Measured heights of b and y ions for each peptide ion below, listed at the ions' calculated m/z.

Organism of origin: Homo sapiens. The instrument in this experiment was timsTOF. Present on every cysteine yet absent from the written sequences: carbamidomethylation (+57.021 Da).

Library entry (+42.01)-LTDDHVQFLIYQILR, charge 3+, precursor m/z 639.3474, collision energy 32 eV
401.29[25] "y3"; 499.73[100] "b8++"; 529.35[27] "y4"; 624.26[28] "b5"; 692.41[86] "y5"; 715.42[30] "y11++"
723.33[44] "b6"; 805.49[19] "y6"; 830.45[20] "y13++"; 851.39[36] "b7"; 998.46[49] "b8"; 1515.75[26] "b12"

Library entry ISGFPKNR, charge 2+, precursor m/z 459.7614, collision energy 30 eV
201.12[19] "b2"; 258.14[25] "b3"; 417.26[47] "y3"; 502.27[15] "b5"; 514.31[100] "y4"; 718.40[35] "y6"
805.43[43] "y7"

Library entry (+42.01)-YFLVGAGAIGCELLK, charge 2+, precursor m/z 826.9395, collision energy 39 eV
353.15[66] "b2"; 373.28[90] "y3"; 466.23[100] "b3"; 565.30[74] "b4"; 622.32[44] "b5"; 662.35[70] "y5"
693.36[42] "b6"; 719.38[37] "y6"; 750.38[50] "b7"; 821.42[32] "b8"; 832.46[59] "y7"; 903.50[58] "y8"
934.50[53] "b9"; 960.52[35] "y9"; 1031.56[26] "y10"; 1088.58[59] "y11"; 1187.65[38] "y12"; 1300.73[38] "y13"

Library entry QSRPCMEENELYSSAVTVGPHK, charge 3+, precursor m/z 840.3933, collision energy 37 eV
381.22[27] "y3"; 438.25[33] "y4"; 445.19[40] "b7++"; 491.77[55] "y10++"; 509.71[46] "b8++"; 537.31[25] "y5"
566.73[53] "b9++"; 573.30[58] "y11++"; 631.25[19] "b10++"; 638.36[27] "y6"; 687.79[100] "b11++"; 737.43[43] "y7"
769.32[67] "b12++"; 808.47[32] "y8"; 812.84[35] "b13++"; 880.43[31] "y16++"; 889.37[36] "b7"; 895.50[18] "y9"
941.41[68] "b16++"; 982.53[32] "y10"; 991.93[13] "b17++"; 1018.41[33] "b8"; 1132.45[14] "b9"; 1145.59[27] "y11"
1152.54[22] "y20++"; 1258.68[24] "y12"; 1261.49[20] "b10"; 1374.58[26] "b11"; 1387.72[18] "y13"

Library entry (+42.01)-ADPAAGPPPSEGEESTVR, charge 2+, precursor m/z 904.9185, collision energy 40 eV
326.13[35] "b3"; 375.24[15] "y3"; 397.17[91] "b4"; 462.27[26] "y4"; 468.21[100] "b5"; 525.23[44] "b6"
591.31[17] "y5"; 622.28[38] "b7"; 720.35[27] "y6"; 777.37[9] "y7"; 903.42[9] "b10"; 906.42[31] "y8"
1090.50[12] "y10"; 1187.55[7] "y11"; 1284.61[37] "y12"; 1341.63[18] "y13"; 1347.57[8] "b14"; 1412.67[12] "y14"

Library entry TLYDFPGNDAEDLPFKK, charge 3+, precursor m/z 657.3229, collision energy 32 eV
215.14[20] "b2"; 275.21[15] "y2"; 438.74[21] "y7++"; 493.23[7] "b4"; 519.33[29] "y4"; 531.78[20] "y9++"
617.31[16] "y11++"; 632.41[19] "y5"; 640.30[11] "b5"; 665.84[100] "y12++"; 739.37[26] "y13++"; 747.44[8] "y6"
796.88[18] "y14++"; 876.48[12] "y7"; 878.41[27] "y15++"; 934.96[9] "y16++"; 947.52[19] "y8"; 1023.44[8] "b9"
1062.55[9] "y9"; 1233.61[9] "y11"; 1330.66[21] "y12"; 1477.73[9] "y13"

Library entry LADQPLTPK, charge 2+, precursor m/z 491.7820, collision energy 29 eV
244.17[100] "y2"; 300.16[34] "b3"; 345.21[44] "y3"; 428.21[38] "b4"; 458.30[48] "y4"; 555.35[61] "y5"
638.35[40] "b6"; 683.41[62] "y6"; 739.40[57] "b7"; 798.44[49] "y7"; 836.45[48] "b8"; 869.47[26] "y8"

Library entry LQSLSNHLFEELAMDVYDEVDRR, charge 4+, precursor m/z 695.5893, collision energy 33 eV
242.15[76] "b2"; 331.22[62] "y2"; 337.68[95] "y5++"; 390.70[84] "b7++"; 526.26[34] "y8++"; 583.78[89] "y9++"
643.34[62] "b6"; 649.30[54] "y10++"; 674.36[22] "y5"; 684.81[67] "y11++"; 741.36[100] "y12++"; 741.88[62] "b13++"
805.88[99] "y13++"; 870.40[75] "y14++"; 943.93[86] "y15++"; 1000.48[49] "y16++"; 1040.55[62] "b9"; 1051.52[72] "y8"
1169.54[54] "y19++"